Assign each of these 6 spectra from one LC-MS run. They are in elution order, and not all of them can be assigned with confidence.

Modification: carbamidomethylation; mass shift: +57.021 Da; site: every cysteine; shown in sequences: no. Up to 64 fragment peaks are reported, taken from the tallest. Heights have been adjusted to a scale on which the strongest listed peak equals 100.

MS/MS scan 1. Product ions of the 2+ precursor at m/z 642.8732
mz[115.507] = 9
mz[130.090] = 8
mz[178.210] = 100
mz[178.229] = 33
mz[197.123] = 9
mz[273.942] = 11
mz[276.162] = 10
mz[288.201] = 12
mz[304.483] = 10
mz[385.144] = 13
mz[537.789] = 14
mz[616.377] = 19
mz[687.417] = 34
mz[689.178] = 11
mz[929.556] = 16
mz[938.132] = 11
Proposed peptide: LGNAK(gg)AQSILR, 90%
Precursor error: +0.7 ppm | Species: Homo sapiens | Precursor neutral mass: 1283.732 Da
Fragment assignments: y2 288.201, y5 616.377, y6 687.417, y7 929.556

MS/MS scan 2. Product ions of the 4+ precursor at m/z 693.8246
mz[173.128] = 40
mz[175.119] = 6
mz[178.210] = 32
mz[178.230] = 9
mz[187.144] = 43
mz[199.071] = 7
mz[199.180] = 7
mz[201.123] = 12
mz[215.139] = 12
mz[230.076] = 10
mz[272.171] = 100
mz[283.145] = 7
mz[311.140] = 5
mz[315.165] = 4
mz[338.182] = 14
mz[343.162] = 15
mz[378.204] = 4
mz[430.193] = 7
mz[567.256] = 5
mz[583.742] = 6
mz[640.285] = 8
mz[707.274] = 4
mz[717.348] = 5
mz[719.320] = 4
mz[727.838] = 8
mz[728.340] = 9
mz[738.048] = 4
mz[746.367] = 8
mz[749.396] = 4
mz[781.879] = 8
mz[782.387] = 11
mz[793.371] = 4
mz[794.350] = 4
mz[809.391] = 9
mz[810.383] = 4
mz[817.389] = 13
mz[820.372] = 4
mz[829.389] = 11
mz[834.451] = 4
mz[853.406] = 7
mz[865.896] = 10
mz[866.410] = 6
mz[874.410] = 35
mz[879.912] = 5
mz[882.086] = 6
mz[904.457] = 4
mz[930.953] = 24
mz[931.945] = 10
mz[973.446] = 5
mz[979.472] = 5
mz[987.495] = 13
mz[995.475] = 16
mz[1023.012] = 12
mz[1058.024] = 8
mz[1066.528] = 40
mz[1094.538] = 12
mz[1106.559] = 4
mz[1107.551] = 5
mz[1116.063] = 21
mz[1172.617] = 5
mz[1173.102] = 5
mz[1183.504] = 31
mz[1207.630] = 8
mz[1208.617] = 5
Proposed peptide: TIYFFGDK(gg)TMPGGNDHEIFTDPR, 90%
Precursor error: +1.6 ppm | Species: Homo sapiens | Precursor neutral mass: 2771.269 Da
Fragment assignments: y1 175.119, a2 187.144, b2 215.139, y2 272.171, b3 378.204, y13-17^2 719.320, y13^2 727.838, b12-17^2 728.340

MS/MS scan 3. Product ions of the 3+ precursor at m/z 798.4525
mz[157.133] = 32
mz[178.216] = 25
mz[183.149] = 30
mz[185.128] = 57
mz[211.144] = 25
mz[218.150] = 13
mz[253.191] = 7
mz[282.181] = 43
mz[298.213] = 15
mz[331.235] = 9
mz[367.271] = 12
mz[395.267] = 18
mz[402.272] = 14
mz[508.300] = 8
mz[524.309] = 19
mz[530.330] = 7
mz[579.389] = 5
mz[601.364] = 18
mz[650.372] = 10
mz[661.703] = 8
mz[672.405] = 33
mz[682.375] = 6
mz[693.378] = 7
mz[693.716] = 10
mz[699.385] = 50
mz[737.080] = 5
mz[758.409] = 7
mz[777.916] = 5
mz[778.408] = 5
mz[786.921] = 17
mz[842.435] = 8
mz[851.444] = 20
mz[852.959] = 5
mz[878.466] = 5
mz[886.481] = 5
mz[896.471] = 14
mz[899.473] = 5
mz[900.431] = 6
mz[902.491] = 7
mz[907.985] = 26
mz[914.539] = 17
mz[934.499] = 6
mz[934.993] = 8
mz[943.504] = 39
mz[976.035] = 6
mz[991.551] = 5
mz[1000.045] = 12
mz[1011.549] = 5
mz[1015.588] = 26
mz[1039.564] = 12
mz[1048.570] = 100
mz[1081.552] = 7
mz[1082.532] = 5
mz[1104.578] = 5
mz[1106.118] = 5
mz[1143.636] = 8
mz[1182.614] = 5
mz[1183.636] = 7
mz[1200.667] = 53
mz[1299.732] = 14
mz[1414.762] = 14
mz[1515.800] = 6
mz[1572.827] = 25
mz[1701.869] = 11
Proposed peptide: ALIPLALEGTDVGQTK(gg)AAQALAK, 99%
Precursor error: +1.3 ppm | Species: Homo sapiens | Precursor neutral mass: 2392.336 Da
Fragment assignments: a2 157.133, int(IP-28) 183.149, b2 185.128, int(IP) 211.144, y2 218.150, int(PLA) 282.181, b3 298.213, y3 331.235, a4 367.271, b4 395.267, y4 402.272, y9^2 508.300, int(PLALE) 524.309, y5 530.330, b6 579.389, y6 601.364, y12^2 650.372, y7 672.405, y20^3 699.385, y21^3 737.080, y14^2 758.409, y15-18^2 777.916, y15-17^2 778.408, y15^2 786.921, y16-18^2 842.435, y16^2 851.444, b16-17^2 852.959, y17-17^2 899.473, y17^2 907.985, y8 914.539, y18-18^2 934.499, y18-17^2 934.993, y18^2 943.504, y19^2 1000.045, y9 1015.588, y20-18^2 1039.564, y20^2 1048.570, y10 1143.636, y11-17 1183.636, y11 1200.667, y12 1299.732, y13 1414.762, y14 1515.800, y15 1572.827, y16 1701.869

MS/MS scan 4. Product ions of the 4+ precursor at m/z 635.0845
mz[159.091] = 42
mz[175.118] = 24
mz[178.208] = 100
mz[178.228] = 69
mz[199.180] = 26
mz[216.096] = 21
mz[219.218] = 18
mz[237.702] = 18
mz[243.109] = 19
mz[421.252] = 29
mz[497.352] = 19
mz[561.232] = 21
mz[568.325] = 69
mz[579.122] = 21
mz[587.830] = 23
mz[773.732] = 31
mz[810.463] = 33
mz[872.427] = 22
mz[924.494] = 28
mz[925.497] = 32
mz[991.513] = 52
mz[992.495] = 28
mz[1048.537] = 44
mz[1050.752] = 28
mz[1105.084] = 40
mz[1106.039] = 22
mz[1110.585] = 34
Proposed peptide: LSQNISELKDGELWNK(gg)FFVR, 90%
Precursor error: +0.6 ppm | Species: Homo sapiens | Precursor neutral mass: 2536.309 Da
Fragment assignments: imm. W 159.091, y1 175.118, y3 421.252, y4 568.325, y5 810.463, y6 924.494, y6 iso1 925.497, y15^2 991.513, y17^2 1105.084, y7 1110.585

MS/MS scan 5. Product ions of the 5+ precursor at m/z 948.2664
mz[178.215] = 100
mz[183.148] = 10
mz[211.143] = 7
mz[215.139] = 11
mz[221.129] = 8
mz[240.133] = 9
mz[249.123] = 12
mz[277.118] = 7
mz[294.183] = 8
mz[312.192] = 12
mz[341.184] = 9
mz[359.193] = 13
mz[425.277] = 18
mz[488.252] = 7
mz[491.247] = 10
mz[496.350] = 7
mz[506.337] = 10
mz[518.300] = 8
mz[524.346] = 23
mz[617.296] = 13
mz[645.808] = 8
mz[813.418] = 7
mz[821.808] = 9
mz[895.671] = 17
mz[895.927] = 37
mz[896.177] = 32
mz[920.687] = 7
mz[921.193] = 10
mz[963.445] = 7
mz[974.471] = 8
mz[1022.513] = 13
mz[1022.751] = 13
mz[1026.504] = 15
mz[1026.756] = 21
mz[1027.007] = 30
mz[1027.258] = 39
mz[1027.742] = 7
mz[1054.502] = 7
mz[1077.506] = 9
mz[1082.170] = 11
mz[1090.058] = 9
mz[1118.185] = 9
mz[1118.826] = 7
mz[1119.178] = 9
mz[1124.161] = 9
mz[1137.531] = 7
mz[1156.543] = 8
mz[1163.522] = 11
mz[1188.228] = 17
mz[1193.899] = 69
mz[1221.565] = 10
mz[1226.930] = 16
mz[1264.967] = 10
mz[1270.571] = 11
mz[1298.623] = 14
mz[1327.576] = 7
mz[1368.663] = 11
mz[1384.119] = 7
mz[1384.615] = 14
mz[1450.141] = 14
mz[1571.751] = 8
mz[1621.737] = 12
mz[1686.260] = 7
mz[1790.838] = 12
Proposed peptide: GSLTFEPLTLVPIQTK(gg)MIDVDSLTDKECDWLNNYHLTCR, 40%; or GSLTFEPLTLVPIQTKMIDVDSLTDK(gg)ECDWLNNYHLTCR, 20%
Precursor neutral mass: 4736.296 Da
Fragment assignments for the first candidate: b3-18 240.133, b4-18 341.184, b4 359.193, b5-18 488.252, b6-18 617.296, y7 963.445, y8 1077.506, y28^3 1193.899, y29^3 1226.930, y21^2 1327.576, y22^2 1384.119, y22^2 iso1 1384.615

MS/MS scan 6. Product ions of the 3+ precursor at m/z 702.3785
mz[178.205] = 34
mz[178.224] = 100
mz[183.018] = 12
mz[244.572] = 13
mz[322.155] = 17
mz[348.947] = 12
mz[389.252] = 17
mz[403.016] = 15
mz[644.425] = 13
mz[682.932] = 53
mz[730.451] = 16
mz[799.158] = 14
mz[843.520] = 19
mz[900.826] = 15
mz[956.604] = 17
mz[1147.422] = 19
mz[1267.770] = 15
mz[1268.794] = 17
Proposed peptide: YWEMMPPTILIDLLK(gg)K, 80%; or YWEMMPPTILIDLLKK(gg), 10%
Species: Homo sapiens | Precursor neutral mass: 2104.114 Da
Fragment assignments for the first candidate: a2 322.155, y2 389.252, y11^2 682.932, y5 730.451, y6 843.520, y7 956.604

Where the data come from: The specimen is from Homo sapiens. Experimental condition: strain: HEK293T; material: cells; genotype: mysterin RING finger mutant (H4014N) overexpression; extract: K-ε-GG ubiquitin remnant peptide enrichment. The proteins underwent trypsin digestion. The fragmentation method was HCD, and the measurements were made on Orbitrap Fusion Lumos.